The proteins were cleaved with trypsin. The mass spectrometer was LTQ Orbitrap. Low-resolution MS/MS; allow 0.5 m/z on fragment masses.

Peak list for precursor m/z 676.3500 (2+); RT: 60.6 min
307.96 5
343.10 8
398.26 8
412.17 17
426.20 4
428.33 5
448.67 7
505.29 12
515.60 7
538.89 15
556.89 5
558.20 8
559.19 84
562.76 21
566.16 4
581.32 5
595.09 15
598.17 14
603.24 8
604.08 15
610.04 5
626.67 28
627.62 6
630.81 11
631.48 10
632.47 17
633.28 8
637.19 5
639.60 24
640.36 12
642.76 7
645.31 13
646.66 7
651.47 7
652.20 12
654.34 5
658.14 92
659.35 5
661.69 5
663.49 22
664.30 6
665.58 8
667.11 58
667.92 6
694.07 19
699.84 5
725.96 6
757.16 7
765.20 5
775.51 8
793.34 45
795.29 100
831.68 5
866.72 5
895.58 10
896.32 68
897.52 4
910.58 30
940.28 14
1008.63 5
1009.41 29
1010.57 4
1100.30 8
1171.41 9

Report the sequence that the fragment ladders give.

The precursor sits at m/z 676.3500 with charge 2+, so the neutral mass is 1350.685 Da.

Reading the y ions from the C-terminus, with water plus a proton (19.018) as the start:
y 412.17: +393.15 = an unread stretch
y 559.19: +147.02 = F
y 658.14: +98.95 = V
y 795.29: +137.15 = H
y 896.32: +101.03 = T
y 1009.41: +113.09 = L/I
From the final y ion to the full peptide (MH+): 342.28 = a gap that fits R + W (order open)

b series, N-terminal residue first, counted from a proton (1.007):
b 343.10: +342.09 = a gap that fits R + W (order open)
b 793.34: +450.24 = an unread stretch
b 940.28: +146.94 = F
b 1100.30: +160.02 = C(+57.02)
b 1171.41: +71.11 = A
The gap from the last b ion to the whole peptide (MH+, less water) is 162.27, which corresponds to an unread stretch

Putting the steps together: <342.09>LTHVFC(+57.02)A<162.27>. This is not a full sequence. L is written for L/I.

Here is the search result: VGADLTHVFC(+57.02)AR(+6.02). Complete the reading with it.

342.09 = VGAD (calculated 342.154)
162.27 = R(+6.02) (calculated 162.121)
The whole peptide comes to 1350.681 Da, against 1350.685 measured.

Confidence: 0.99
Peak annotations: {"343.10": "b(4)", "398.26": "y(6)^2+", "412.17": "y(3)", "448.67": "y(7)^2+", "505.29": "y(8)^2+", "559.19": "y(4)", "562.76": "y(9)^2+", "598.17": "y(10)^2+", "626.67": "y(11)^2+", "658.14": "y(5)", "667.11": "parent-18^2+", "793.34": "b(8)", "795.29": "y(6)", "896.32": "y(7)", "940.28": "b(9)", "1009.41": "y(8)", "1010.57": "y(8) isotope", "1100.30": "b(10)", "1171.41": "b(11)"}